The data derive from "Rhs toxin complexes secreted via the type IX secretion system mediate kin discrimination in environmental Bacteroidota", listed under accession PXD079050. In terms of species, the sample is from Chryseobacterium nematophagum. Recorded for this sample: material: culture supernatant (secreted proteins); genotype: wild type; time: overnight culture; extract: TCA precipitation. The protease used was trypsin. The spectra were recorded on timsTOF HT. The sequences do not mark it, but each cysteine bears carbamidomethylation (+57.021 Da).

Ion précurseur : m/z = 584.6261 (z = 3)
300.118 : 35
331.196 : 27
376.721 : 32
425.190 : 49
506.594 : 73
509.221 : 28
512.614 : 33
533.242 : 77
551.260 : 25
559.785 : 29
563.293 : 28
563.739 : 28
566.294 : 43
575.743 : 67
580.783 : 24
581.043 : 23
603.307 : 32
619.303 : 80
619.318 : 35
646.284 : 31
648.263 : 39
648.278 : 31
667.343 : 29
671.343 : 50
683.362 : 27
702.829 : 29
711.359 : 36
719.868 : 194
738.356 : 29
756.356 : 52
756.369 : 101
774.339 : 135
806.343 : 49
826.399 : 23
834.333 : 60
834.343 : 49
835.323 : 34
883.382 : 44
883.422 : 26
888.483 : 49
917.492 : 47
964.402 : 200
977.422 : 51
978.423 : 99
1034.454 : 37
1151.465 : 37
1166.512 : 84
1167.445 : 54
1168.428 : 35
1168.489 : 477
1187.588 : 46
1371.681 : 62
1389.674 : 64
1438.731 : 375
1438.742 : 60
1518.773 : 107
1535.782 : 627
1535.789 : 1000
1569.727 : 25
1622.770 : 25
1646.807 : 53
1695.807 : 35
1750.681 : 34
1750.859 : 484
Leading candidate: SEPPKENTIHNSSPSK (good, 90%)
PTMs: none; Calculated mass: 1750.8486 Da; Share of listed intensity explained: 30%; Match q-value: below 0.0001; Protein: ABC transporter ATP-binding protein (D1632_16705, A0A3M7L7G2); Organism: Chryseobacterium nematophagum
Annotated peaks:
- 331.20: y3
- 619.30: y6
- 756.37: y7
- 671.34: y12²⁺
- 1438.73: y13
- 719.87: y13²⁺
- 1535.78: y14
- 883.42: b8
- 738.36: y7-H2O
- 711.36: y13-NH3²⁺
- 1518.77: y14-NH3
- 1646.81: y15-H2O
- 702.83: b13-NH3²⁺
- 566.29: internal PPKEN
- 667.34: internal PPKENT